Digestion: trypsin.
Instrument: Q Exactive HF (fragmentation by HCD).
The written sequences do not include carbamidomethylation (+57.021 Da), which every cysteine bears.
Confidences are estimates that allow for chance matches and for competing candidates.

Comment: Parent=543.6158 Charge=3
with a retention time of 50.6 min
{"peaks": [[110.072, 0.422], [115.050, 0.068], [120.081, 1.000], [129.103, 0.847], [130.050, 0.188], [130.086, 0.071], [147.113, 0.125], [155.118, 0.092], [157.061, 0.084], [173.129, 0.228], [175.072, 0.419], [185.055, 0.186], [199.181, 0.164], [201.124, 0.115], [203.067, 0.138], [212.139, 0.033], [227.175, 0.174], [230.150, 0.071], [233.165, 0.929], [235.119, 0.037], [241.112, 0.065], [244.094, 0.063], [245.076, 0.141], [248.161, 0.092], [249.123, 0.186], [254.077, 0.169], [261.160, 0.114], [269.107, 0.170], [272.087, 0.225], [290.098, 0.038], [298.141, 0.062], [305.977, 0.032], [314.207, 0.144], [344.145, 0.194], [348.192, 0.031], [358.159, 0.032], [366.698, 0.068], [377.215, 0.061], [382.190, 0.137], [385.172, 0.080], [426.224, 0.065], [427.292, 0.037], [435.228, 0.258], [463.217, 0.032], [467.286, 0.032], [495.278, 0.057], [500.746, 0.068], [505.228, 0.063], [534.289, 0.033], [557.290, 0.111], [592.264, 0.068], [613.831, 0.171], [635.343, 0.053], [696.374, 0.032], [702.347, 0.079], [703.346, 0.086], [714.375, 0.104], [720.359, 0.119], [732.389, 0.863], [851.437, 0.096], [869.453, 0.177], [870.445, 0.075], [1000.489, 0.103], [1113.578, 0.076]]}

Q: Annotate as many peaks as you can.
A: {"147.113": "y1 +K", "248.161": "y2 +T", "534.289": "y5 +NAT", "732.389": "y7 +PT", "366.698": "y7^2", "869.453": "y8 +H", "435.228": "y8^2", "1000.489": "y9 +M", "500.746": "y9^2", "1113.578": "y10 +L", "557.290": "y10^2", "613.831": "y11^2 +I", "203.067": "b2 +DS", "290.098": "b3 +S", "129.103": "y1-H2O", "130.086": "y1-NH3", "230.150": "y2-H2O", "714.375": "y7-H2O", "851.437": "y8-H2O", "426.224": "y8-H2O^2", "185.055": "b2-H2O", "272.087": "b3-H2O", "385.172": "b4-H2O", "175.072": "a2", "314.207": "internal-SII", "382.190": "internal-LMH", "427.292": "internal-SIIL", "495.278": "internal-ILMH", "110.072": "imm H"}

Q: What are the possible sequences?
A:
1. DSSIILMHPTNATTK 99%

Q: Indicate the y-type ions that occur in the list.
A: y1, y2, y5, y7, y8, y9, y10 and y11.

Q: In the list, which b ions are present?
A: b2 and b3.

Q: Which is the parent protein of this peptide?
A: Polysaccharide deacetylase (CD630_13190, Q18BI3), residues 209 to 223.